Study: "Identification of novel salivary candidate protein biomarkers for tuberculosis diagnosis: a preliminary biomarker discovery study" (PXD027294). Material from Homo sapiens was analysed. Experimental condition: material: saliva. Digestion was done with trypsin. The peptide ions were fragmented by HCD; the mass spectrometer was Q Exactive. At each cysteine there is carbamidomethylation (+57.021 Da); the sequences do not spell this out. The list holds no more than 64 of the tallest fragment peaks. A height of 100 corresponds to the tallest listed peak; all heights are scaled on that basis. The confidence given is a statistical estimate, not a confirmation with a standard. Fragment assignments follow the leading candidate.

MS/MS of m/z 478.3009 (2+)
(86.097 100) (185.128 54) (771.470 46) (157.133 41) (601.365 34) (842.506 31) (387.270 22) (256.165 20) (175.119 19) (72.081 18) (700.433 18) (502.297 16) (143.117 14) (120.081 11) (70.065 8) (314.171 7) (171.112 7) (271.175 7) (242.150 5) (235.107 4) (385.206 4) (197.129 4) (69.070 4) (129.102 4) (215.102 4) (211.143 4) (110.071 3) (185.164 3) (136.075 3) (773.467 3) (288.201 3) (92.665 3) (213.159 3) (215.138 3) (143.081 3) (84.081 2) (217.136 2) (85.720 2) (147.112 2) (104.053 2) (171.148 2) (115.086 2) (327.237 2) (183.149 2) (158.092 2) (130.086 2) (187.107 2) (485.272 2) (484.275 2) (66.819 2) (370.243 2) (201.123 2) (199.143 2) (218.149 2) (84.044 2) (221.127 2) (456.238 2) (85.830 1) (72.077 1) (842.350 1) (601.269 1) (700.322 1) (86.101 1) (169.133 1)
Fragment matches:
y1 +R: 175.119
y2 +I: 288.201
y3 +V: 387.270
y4 +D: 502.297
y5 +V: 601.365
y6 +V: 700.433
y7 +A: 771.470
y8 +A: 842.506
b2 +IA: 185.128
b3 +A: 256.165
y1-NH3: 158.092
y2-NH3: 271.175
y3-NH3: 370.243
y4-NH3: 485.272
a2: 157.133
int(AA-CO): 115.086
int(AA): 143.081
int(AV-CO): 143.117
int(AV): 171.112
int(VV-CO): 171.148
int(VI-CO): 185.164
int(VD-CO): 187.107
int(VV): 199.143
int(VI): 213.159
int(VD): 215.102
int(AAV): 242.150
int(VVD): 314.171
int(AVVD): 385.206
imm. V: 72.081
imm. L/I: 86.097
Best hit: IAAVVDVIR
Certainty: 0.99
Other candidates: none in contention
Modifications: none
Elemental formula: C43H78N12O12
Precursor error: +1.1 ppm
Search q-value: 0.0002
Termini: one end was not made by the enzyme